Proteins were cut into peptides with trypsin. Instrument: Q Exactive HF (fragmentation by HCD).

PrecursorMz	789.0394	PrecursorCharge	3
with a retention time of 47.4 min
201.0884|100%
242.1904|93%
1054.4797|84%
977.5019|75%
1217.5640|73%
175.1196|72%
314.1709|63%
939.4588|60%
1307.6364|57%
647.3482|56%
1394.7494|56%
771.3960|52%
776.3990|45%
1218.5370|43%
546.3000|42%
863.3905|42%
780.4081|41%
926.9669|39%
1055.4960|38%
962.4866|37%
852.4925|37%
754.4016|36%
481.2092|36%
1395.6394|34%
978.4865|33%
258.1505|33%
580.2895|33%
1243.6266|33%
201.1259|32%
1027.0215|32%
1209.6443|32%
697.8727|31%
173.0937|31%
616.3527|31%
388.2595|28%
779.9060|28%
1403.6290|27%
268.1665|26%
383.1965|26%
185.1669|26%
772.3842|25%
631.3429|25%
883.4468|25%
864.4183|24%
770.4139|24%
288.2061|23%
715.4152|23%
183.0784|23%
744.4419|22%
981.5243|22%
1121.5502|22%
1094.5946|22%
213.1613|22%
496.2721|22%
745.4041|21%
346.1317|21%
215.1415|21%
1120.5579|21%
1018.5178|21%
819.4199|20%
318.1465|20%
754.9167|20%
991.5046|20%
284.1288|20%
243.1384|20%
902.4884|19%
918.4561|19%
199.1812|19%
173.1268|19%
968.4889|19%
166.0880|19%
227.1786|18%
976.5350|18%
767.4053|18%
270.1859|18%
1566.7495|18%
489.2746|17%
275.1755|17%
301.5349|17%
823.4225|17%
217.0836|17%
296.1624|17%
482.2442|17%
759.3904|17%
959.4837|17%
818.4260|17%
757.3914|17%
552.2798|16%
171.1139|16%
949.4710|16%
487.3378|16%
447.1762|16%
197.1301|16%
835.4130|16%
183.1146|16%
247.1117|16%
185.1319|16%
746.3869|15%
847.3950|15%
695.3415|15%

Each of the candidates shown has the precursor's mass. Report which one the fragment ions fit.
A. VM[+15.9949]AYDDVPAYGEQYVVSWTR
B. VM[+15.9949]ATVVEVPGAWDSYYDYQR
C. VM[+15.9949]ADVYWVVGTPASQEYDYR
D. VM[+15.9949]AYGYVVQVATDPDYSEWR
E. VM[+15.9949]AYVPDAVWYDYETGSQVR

E, i.e. VM[+15.9949]AYVPDAVWYDYETGSQVR.

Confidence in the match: 99%
Fragment matches:
ion	m/z
y1	175.1196
b2-CH4SO	183.1146
b2	247.1117
b3	318.1465
int. VPDA	383.1965
b4	481.2092
y4	489.2746
y5	546.3000
b5	580.2895
y6	647.3482
y7	776.3990
b8	863.3905
y8	939.4588
y9	1054.4797
y10	1217.5640
y11	1403.6290